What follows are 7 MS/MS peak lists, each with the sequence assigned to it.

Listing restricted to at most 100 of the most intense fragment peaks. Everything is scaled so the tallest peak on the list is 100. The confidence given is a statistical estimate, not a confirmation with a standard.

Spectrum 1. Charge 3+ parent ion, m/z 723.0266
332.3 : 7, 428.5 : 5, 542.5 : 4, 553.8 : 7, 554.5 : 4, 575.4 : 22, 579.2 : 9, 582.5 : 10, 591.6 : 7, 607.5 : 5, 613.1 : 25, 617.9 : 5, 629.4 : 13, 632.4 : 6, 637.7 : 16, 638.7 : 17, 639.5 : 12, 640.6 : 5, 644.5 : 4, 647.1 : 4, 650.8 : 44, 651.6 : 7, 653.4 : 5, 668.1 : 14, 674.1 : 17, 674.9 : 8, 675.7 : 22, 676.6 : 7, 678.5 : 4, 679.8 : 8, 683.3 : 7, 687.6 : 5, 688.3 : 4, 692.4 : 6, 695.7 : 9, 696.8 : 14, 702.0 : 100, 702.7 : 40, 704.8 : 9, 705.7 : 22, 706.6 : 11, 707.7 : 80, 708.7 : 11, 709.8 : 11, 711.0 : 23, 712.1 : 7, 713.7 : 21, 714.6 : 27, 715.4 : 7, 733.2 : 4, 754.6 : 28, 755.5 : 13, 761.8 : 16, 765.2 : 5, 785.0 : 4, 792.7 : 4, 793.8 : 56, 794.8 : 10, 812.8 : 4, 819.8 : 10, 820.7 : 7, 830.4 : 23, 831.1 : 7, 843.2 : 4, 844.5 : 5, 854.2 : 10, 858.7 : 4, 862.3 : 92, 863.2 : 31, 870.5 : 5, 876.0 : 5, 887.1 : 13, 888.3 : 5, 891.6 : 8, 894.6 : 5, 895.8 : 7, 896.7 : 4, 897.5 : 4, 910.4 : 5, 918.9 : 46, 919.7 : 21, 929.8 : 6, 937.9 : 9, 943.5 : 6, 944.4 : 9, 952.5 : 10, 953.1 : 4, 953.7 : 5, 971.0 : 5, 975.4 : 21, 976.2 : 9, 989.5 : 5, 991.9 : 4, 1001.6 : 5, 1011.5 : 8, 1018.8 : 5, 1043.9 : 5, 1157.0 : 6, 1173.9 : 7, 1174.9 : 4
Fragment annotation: 891.6: y7+, 707.7: y12++, 793.8: y14++, 862.3: y15++, 918.9: y16++, 975.4: y17++, 650.8: y17+++, 332.3: b3+, 582.5: b5+, 754.6: b7+, 638.7: b12++, 937.9: b17++, 755.5: b7+ M+1
Proposed peptide: FAIIHGDGPRPDVTFYSM[+15.9949]K
Confidence: firm, 99%
Bond coverage: 7 of 18

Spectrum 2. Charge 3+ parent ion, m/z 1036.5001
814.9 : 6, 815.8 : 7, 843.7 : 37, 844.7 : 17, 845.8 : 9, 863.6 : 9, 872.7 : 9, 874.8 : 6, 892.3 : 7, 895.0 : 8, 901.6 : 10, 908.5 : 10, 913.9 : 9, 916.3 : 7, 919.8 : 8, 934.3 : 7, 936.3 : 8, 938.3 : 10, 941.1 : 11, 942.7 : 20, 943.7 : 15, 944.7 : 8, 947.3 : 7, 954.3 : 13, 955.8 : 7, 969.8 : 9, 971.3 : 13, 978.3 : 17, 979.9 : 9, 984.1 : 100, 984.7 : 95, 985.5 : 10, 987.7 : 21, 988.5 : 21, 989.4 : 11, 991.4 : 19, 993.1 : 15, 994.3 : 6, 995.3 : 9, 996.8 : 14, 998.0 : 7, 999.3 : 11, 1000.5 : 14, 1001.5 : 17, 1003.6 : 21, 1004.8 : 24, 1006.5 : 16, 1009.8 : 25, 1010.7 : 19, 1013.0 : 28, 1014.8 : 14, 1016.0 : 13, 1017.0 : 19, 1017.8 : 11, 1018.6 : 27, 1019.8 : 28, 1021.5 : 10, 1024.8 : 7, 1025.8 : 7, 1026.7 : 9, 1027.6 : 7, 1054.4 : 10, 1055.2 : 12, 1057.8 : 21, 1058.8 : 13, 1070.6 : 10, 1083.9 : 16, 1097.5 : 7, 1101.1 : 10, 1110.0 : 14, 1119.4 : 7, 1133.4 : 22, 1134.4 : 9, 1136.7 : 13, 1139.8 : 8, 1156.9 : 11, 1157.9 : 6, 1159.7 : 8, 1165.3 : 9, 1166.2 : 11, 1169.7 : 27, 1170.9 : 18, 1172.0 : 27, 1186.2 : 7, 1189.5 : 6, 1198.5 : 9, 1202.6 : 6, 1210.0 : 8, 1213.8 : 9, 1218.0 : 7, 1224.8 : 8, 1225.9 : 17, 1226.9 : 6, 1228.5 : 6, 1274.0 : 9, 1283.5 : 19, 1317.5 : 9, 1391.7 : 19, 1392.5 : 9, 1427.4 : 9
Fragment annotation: 843.7: y7+, 942.7: y8+, 1057.8: y9+, 872.7: y15++, 1225.9: y21++, 1283.5: y22++, 984.1: y26+++, 908.5: b9+, 1136.7: b11+, 1083.9: b20++, 1133.4: b21++, 1139.8: y10-NH3+, 844.7: y7+ M+1, 943.7: y8+ M+1, 1058.8: y9+ M+1
Proposed peptide: ASPASEDIHEVVEDEQSKVDVPQQVSER
Confidence: good, 90%
Bond coverage: 9 of 27

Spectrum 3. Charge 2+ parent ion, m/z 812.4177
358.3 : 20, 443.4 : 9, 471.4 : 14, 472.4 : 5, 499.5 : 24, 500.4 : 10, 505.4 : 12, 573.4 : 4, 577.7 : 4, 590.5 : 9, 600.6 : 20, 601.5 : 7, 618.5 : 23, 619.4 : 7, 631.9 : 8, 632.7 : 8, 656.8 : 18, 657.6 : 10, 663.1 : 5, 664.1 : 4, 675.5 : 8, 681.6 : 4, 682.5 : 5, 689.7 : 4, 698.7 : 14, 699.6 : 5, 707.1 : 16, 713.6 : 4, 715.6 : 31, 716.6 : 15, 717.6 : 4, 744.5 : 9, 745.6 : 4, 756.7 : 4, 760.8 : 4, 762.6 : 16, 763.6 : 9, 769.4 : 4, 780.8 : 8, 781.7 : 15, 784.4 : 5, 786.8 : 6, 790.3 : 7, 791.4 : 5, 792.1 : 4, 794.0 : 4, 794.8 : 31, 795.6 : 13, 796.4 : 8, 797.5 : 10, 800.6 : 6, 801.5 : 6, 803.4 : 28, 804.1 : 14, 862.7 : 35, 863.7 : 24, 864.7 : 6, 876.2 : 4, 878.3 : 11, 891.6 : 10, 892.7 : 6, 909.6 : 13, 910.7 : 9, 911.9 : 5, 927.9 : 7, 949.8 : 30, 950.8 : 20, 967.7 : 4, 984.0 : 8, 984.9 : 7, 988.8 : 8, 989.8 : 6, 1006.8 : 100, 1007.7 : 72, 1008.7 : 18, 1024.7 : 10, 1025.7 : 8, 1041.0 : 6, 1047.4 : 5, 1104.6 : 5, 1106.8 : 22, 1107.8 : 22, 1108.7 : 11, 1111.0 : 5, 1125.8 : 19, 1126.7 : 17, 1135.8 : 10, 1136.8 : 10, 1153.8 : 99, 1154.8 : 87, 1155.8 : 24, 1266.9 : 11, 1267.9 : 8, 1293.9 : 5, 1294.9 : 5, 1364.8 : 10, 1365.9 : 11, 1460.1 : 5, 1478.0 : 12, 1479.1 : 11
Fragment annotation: 499.5: y5+, 600.6: y6+, 715.6: y7+, 862.7: y8+, 949.8: y9+, 1006.8: y10+, 1153.8: y11+, 577.7: y11++, 1266.9: y12+, 698.7: y13++, 358.3: b3+, 471.4: b4+, 618.5: b5+, 675.5: b6+, 762.6: b7+, 909.6: b8+, 1024.7: b9+, 1125.8: b10+, 1293.9: b12+, 1364.8: b13+, 1478.0: b14+, 988.8: y10-H2O+, 744.5: b7-H2O+, 891.6: b8-H2O+, 1107.8: b10-H2O+, 443.4: a4+, 590.5: a5+, 472.4: b4+ M+1, 500.4: y5+ M+1, 619.4: b5+ M+1, 716.6: y7+ M+1, 745.6: b7-H2O+ M+1, 763.6: b7+ M+1, 863.7: y8+ M+1, 892.7: b8-H2O+ M+1, 910.7: b8+ M+1, 950.8: y9+ M+1, 989.8: y10-H2O+ M+1, 1007.7: y10+ M+1, 1025.7: b9+ M+1, 1108.7: b10-H2O+ M+1, 1154.8: y11+ M+1, 1267.9: y12+ M+1, 1479.1: b14+ M+1
Proposed peptide: LDEIFGSFDTPAALK
Confidence: firm, 99%
Bond coverage: 12 of 14

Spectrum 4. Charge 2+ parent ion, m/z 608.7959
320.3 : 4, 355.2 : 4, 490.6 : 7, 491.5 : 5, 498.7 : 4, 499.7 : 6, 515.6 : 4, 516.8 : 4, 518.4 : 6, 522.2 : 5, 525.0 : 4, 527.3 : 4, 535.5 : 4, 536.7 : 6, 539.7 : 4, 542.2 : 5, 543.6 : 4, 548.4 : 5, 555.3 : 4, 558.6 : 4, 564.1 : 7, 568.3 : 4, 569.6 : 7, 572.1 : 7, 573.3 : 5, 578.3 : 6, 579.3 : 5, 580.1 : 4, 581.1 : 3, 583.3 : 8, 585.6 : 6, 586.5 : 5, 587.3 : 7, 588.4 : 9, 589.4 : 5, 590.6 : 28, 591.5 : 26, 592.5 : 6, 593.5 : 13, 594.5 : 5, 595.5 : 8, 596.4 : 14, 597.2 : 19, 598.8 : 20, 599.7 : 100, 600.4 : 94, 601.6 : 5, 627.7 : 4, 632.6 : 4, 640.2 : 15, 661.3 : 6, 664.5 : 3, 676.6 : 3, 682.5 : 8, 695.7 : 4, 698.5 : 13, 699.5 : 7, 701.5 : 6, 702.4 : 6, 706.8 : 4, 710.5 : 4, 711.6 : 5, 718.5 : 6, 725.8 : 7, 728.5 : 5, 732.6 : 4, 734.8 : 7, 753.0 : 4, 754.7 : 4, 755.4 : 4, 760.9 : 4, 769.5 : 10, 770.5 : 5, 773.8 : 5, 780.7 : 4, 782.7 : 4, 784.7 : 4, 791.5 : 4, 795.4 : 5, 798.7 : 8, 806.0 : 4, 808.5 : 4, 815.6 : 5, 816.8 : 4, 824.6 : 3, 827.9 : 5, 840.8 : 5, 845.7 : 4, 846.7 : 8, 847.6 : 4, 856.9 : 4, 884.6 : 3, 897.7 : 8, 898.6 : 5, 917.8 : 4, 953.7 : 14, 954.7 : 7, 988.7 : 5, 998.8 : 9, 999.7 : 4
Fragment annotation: 897.7: y9+, 998.8: y10+, 320.3: b3+, 769.5: y7+ or b8+, 599.7: precursor-H2O++, 898.6: y9+ M+1, 999.7: y10+ M+1
Proposed peptide: FATGASFSVDSK
Confidence: good, 90%
Bond coverage: 2 of 11

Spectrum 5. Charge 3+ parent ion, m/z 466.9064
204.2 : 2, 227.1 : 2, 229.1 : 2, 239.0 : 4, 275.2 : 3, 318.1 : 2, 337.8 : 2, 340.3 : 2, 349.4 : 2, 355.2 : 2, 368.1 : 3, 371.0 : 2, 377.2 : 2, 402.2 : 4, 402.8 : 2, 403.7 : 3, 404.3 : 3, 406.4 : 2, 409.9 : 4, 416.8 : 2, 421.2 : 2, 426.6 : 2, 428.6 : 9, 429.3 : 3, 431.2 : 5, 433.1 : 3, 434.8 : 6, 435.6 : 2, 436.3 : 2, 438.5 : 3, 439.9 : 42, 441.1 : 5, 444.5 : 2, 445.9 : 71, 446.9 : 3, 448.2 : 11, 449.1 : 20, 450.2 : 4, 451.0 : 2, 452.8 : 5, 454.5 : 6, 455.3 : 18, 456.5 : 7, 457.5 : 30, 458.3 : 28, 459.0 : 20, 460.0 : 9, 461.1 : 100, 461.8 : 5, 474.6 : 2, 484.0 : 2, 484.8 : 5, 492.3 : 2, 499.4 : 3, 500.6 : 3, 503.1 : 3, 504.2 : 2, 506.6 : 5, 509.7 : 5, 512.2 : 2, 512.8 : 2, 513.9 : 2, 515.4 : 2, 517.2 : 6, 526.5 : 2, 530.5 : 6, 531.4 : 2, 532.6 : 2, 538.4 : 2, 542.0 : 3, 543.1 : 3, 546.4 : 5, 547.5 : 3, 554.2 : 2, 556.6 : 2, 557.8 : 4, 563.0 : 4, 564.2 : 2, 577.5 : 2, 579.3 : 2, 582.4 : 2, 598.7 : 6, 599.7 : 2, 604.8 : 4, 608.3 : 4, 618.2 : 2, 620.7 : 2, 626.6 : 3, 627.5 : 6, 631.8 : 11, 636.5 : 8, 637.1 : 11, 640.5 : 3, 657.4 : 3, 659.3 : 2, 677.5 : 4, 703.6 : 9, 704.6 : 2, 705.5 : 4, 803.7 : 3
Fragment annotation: 275.2: y3+, 631.8: y12++, 239.0: b2+, 461.1: precursor-H2O+++
Proposed peptide: HTKPEEM[+15.9949]AAIAGK
Confidence: firm, 99%
Bond coverage: 3 of 12

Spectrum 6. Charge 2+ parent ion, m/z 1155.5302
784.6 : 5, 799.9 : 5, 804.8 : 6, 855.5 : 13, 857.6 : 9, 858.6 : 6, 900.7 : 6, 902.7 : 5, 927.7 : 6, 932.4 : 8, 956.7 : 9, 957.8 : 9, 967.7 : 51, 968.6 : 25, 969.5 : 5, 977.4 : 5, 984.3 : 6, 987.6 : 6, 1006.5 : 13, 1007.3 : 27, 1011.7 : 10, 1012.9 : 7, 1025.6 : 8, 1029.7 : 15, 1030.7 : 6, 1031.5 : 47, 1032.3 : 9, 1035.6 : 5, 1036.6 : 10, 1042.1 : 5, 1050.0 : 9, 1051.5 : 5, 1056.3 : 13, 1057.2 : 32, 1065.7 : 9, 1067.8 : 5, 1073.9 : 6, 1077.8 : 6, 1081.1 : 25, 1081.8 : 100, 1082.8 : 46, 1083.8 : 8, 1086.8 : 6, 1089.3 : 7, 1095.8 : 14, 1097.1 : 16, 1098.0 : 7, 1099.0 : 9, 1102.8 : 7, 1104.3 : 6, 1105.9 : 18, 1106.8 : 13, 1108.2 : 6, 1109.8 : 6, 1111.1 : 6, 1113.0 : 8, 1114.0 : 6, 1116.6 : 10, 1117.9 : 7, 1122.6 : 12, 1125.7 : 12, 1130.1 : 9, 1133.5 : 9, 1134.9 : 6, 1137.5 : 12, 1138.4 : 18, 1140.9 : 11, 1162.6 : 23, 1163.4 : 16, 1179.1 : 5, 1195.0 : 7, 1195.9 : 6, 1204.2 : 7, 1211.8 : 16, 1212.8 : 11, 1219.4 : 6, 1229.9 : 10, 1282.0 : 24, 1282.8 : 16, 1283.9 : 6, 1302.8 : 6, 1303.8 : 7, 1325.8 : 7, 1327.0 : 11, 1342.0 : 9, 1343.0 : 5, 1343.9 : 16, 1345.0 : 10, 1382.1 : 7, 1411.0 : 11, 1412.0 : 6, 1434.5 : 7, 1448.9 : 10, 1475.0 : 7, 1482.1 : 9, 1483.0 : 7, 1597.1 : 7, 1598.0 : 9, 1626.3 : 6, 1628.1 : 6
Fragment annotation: 967.7: y8+, 1081.8: y9+, 1282.0: y11+, 1411.0: y12+, 1482.1: y13+, 1597.1: y14+, 900.7: b9+, 1029.7: b10+, 1116.6: b11+, 1229.9: b12+, 1343.9: b13+, 1011.7: b10-H2O+, 1211.8: b12-H2O+, 1325.8: b13-H2O+, 968.6: y8+ M+1, 1030.7: b10+ M+1, 1082.8: y9+ M+1, 1212.8: b12-H2O+ M+1, 1282.8: y11+ M+1, 1345.0: b13+ M+1, 1412.0: y12+ M+1, 1483.0: y13+ M+1
Proposed peptide: ADVDEALDAESINPGDQFFEK
Confidence: good, 90%
Bond coverage: 7 of 20

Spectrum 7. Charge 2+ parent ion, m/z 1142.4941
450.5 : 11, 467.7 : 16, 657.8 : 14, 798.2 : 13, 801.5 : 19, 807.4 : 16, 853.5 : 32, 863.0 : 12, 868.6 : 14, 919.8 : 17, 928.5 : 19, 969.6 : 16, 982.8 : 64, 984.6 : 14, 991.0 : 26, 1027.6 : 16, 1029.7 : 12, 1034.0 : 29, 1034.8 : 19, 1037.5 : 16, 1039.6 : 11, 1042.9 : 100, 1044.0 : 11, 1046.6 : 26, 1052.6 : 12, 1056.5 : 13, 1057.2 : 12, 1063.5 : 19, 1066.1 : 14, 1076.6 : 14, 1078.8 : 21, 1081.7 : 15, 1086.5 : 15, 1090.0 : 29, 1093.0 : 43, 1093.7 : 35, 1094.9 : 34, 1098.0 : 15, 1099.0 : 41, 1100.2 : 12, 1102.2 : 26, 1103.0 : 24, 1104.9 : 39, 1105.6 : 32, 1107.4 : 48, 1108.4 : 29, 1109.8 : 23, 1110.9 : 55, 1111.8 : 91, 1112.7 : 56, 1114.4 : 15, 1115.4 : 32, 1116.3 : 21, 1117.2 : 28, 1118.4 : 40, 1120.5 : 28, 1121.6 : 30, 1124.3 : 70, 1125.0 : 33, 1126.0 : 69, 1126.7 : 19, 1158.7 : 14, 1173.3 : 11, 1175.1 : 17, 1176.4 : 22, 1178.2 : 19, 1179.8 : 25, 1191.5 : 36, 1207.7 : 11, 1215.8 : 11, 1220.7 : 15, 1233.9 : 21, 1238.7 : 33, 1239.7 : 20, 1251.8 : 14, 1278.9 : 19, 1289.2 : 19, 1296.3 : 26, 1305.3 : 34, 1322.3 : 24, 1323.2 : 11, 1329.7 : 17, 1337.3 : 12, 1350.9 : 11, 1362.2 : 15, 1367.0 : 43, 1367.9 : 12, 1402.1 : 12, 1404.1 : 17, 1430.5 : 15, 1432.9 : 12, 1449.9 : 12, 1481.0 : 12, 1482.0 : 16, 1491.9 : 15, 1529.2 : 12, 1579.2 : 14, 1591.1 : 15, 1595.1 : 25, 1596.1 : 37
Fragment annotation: 450.5: y4+, 853.5: y7+, 982.8: y8+, 1110.9: y9+, 1238.7: y10+, 1367.0: y11+, 1481.0: y12+, 1595.1: y13+, 798.2: y13++, 1042.9: y17++, 1046.6: b9+, 1029.7: b9-NH3+, 1239.7: y10+ M+1, 1367.9: y11+ M+1
Proposed peptide: EALDNFNNQQQEQQM[+15.9949]SESK
Confidence: firm, 99%
Bond coverage: 9 of 18

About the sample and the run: Taxon: Selaginella moellendorffii. Sample conditions: run type: fraction series; material: green tissue; extract: native protein extract, size exclusion chromatography; fraction: SEC fraction 04. Peptides were produced with trypsin as the protease. The instrument used was Orbitrap Fusion Lumos. The fragment scans are low resolution (about ±0.5 m/z).